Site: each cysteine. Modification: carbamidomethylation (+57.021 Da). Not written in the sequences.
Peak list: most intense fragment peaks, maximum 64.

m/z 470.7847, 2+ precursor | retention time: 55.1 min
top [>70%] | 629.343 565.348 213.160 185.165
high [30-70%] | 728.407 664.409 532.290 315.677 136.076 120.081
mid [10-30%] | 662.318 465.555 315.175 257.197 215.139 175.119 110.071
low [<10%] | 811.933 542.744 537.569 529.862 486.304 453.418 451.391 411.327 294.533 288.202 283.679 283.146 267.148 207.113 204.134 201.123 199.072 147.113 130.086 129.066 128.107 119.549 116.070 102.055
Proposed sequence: IVVPPM(+15.99)LR
Match confidence: confident, 98%
PTMs: oxidation on M6
Calculated monoisotopic mass: 939.5576 Da
Precursor error: -2.9 ppm
Bonds covered: 5 of 7
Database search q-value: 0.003
Species: Drosophila melanogaster
Observed mass: 939.555 Da
Peak identities:
y1 175.12
a2 185.17
b2 213.16
y2 288.20
y5(2+) 315.18
y4 532.29
y5-CH4SO 565.35
y5 629.34
y6-CH4SO 664.41
y6 728.41

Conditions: Sample origin: Drosophila melanogaster. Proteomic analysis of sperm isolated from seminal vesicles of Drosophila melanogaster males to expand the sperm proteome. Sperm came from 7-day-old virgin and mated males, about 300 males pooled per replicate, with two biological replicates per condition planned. Conditions of this sample: strain: w1118; material: sperm from seminal vesicles; time: 7 days old; medium: cornmeal medium. The protein sample was treated with trypsin for digestion. Mass spectrometer: Q Exactive.